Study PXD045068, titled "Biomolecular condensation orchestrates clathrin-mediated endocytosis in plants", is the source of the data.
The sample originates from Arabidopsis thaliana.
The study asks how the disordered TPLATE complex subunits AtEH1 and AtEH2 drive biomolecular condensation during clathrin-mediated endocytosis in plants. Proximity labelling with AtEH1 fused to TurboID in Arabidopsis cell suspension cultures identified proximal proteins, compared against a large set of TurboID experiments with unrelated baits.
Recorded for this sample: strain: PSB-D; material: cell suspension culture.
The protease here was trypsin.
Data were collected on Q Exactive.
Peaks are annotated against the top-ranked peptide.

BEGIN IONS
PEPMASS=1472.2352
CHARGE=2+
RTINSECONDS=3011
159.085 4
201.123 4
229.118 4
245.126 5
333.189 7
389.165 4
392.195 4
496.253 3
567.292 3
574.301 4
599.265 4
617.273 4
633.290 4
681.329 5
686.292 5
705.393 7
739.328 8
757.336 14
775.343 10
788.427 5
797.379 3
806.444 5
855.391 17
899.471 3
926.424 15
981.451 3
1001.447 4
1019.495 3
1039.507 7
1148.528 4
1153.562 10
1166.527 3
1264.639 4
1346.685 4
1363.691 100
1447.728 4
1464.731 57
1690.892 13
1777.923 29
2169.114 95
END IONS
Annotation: a2 = 201.123; b2 = 229.118; int PF = 245.126; y2 = 333.189; int TATD = 389.165; int PFF = 392.195; y3 = 496.253; y4 = 567.292; b6-H2O = 599.265; b6 = 617.273; y5 = 681.329; b7-H2O = 686.292; int PFFSLL = 705.393; b8-H2O = 757.336; b8 = 775.343; y7 = 855.391; y8 = 926.424; b10-H2O = 1001.447; y9 = 1039.507; b11-H2O = 1148.528; y10 = 1153.562; b11 = 1166.527; y12-NH3 = 1346.685; y12 = 1363.691; y13-NH3 = 1447.728; y13 = 1464.731; y15 = 1690.892; y16 = 1777.923; y19 = 2169.114
Assignment: VETATDSAPFFSLLTPLNLASSNAYWK [0.99]
Modifications: none
Elemental formula: C136H203N31O42
Monoisotopic mass: 2942.4702 Da
Error: -4.9 ppm
Intensity explained: 90%
Order not shown by the fragments: V1-E2, T3-D6, S7-A8, P9-F11, P16-L17, W26-K27